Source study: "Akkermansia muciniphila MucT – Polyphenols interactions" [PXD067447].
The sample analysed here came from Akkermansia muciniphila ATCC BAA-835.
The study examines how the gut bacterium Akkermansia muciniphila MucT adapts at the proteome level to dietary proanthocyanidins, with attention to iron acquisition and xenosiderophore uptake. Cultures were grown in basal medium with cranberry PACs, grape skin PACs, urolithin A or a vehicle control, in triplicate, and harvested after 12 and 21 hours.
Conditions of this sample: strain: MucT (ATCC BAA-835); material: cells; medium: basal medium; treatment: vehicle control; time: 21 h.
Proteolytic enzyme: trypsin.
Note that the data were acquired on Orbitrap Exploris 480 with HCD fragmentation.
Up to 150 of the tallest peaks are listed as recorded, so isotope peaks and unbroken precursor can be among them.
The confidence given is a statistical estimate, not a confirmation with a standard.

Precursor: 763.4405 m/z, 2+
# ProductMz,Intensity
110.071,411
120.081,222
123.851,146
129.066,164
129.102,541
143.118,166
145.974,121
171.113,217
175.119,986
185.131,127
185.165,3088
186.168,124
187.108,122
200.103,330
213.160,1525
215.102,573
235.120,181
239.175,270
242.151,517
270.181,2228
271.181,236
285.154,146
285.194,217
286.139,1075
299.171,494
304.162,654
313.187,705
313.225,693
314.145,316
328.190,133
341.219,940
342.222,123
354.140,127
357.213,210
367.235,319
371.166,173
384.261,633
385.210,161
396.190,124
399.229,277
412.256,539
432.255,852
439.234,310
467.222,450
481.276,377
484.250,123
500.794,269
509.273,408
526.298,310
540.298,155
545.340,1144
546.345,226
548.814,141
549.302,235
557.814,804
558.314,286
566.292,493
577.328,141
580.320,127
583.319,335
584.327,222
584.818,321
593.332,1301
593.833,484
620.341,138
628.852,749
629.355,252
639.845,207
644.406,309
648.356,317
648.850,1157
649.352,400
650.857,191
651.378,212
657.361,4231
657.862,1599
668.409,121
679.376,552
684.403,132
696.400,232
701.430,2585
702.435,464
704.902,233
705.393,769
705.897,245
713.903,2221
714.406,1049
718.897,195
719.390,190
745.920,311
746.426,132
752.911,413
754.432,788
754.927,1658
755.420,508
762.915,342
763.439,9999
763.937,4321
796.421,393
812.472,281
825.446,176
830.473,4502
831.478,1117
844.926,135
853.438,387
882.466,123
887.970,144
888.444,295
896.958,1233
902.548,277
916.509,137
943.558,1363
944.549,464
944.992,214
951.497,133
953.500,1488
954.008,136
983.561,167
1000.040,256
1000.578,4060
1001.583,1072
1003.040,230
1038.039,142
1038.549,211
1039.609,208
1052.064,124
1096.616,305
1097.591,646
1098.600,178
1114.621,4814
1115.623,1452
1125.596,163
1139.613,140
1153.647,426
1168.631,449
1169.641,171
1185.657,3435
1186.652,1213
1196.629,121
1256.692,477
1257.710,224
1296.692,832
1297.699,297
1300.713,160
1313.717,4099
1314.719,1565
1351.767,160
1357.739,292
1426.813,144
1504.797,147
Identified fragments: 175.119 = y1 +R | 304.162 = y2 +E | 432.255 = y3 +K | 545.340 = y4 +L | 644.406 = y5 +V | 701.430 = y6 +G | 830.473 = y7 +E | 943.558 = y8 +I | 1000.578 = y9 +G | 500.794 = y9(2+) | 1114.621 = y10 +N | 557.814 = y10(2+) | 1185.657 = y11 +A | 593.332 = y11(2+) | 1256.692 = y12 +A | 628.852 = y12(2+) | 1313.717 = y13 +G | 657.361 = y13(2+) | 1426.813 = y14 +L | 713.903 = y14(2+) | 213.160 = b2 +VL | 270.181 = b3 +G | 341.219 = b4 +A | 412.256 = b5 +A | 526.298 = b6 +N | 583.319 = b7 +G | 696.400 = b8 +I | 825.446 = b9 +E | 882.466 = b10 +G | 1351.767 = b14 | 684.403 = y6-17 | 983.561 = y9-17 | 1096.616 = y10-18 | 1097.591 = y10-17 | 548.814 = y10-18(2+) | 549.302 = y10-17(2+) | 1168.631 = y11-17 | 584.818 = y11-17(2+) | 620.341 = y12-17(2+) | 1296.692 = y13-17 | 648.356 = y13-18(2+) | 648.850 = y13-17(2+) | 704.902 = y14-18(2+) | 705.393 = y14-17(2+) | 509.273 = b6-17 | 566.292 = b7-17 | 679.376 = b8-17 | 185.165 = a2 | 313.225 = a4 | 384.261 = a5 | 668.409 = a8 | 754.432 = parent-18(2+) | 754.927 = parent-17(2+) | 763.439 = parent(2+) | 129.066 = GA internal | 143.118 = LG-28 internal | 171.113 = LG internal | 200.103 = GAA internal | 242.151 = LGA internal | 285.154 = NGI internal | 313.187 = LGAA internal | 314.145 = GAAN internal | 186.168 = a2+i | 271.181 = b3+i | 342.222 = b4+i | 546.345 = y4+i | 558.314 = y10(2+)+i | 584.327 = b7+i | 593.833 = y11(2+)+i | 629.355 = y12(2+)+i | 649.352 = y13-17(2+)+i | 657.862 = y13(2+)+i | 702.435 = y6+i | 705.897 = y14-17(2+)+i | 714.406 = y14(2+)+i | 763.937 = parent(2+)+i | 831.478 = y7+i | 1001.583 = y9+i | 1098.600 = y10-17+i | 1115.623 = y10+i | 1169.641 = y11-17+i | 1186.652 = y11+i | 1297.699 = y13-17+i | 1314.719 = y13+i
Top hit: VLGAANGIEGVLKER
Confidence: 0.99
Not ruled out: none
Mods: none
Elemental formula: C66H116N20O21
Error: +2.7 ppm
Bonds covered: 14 of 14
From protein: Pyrophosphate--fructose 6-phosphate 1-phosphotransferase (pfp, B2UM45)
Precursor neutral mass: 1524.866 Da
Order not shown by the fragments: none
Another precursor seems to contribute: VDAVLSNSFGFGGHNSSVIVKR (3+), giving 215.102 = b2 | 286.139 = b3 | 385.210 = b4 | 1153.647 = y11 | 1300.713 = y12 | 1357.739 = y13 | 1504.797 = y14